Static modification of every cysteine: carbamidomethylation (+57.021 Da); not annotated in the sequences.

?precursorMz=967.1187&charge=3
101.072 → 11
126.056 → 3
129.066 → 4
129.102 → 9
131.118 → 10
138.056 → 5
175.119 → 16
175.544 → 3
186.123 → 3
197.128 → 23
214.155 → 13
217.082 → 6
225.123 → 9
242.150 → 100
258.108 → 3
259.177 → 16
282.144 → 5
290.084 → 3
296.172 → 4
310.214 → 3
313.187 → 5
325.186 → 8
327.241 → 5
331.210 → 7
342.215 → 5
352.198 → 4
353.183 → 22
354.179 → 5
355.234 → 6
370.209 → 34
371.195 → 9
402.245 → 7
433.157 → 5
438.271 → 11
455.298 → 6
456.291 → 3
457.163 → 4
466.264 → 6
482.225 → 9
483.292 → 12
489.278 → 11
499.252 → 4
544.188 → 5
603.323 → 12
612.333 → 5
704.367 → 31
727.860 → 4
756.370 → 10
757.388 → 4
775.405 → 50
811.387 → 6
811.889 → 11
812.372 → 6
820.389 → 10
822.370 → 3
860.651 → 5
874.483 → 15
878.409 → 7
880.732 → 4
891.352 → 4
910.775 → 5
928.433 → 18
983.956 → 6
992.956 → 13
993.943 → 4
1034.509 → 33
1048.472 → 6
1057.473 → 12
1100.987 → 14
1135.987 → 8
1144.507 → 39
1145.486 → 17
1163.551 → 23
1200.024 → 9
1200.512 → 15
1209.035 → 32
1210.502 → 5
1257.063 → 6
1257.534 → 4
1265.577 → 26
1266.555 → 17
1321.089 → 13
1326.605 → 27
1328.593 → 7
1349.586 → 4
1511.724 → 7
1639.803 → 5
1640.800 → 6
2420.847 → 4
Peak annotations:
175.119  y1 +R
331.210  y3 +GV
402.245  y4 +A
489.278  y5 +S
603.323  y6 +N
704.367  y7 +T
775.405  y8 +A
874.483  y9 +V
1034.509  y10 +C
1163.551  y11 +E
1326.605  y12 +Y
727.860  y13(2+) +K
1511.724  y14 +G
756.370  y14(2+)
1639.803  y15 +Q
820.389  y15(2+)
928.433  y17(2+) +TD
992.956  y18(2+) +E
1057.473  y19(2+) +E
1100.987  y20(2+) +S
1144.507  y21(2+) +S
1209.035  y22(2+) +E
1265.577  y23(2+) +I
129.066  b2 +GA
242.150  b3 +L
370.209  b4 +Q
483.292  b5 +I
612.333  b6 +E
757.388  y8-H2O
811.387  y15-H2O(2+)
811.889  y15-NH3(2+)
983.956  y18-H2O(2+)
1048.472  y19-H2O(2+)
1135.987  y21-NH3(2+)
1200.024  y22-H2O(2+)
1200.512  y22-NH3(2+)
1257.063  y23-NH3(2+)
1321.089  y24-NH3(2+)
352.198  b4-H2O
353.183  b4-NH3
466.264  b5-NH3
101.072  a2
214.155  a3
342.215  a4
455.298  a5
186.123  int. GK
217.082  int. ES
313.187  int. ALQ
355.234  int. LQI
371.195  int. QIE
433.157  int. ESSE
1640.800  y15 M+1
Plausible peptides:
#1 GALQIESSEETDQGKYECVATNSAGVR - 0.99
Modifications: only the fixed ones | Matched intensity: 76% | Bond coverage: 23 of 26 | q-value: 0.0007 | Observed mass: 2898.334 Da | Specificity: one end was not made by the enzyme | Stretches of unproven order: G1-A2, T11-D12, G25-V26

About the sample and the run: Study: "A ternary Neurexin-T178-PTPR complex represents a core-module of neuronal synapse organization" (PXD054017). The study covers Mus musculus and Rattus norvegicus. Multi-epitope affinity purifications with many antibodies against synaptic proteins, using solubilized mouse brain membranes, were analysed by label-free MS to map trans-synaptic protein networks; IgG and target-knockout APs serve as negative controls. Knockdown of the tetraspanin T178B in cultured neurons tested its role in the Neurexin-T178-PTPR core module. The proteins underwent trypsin digestion.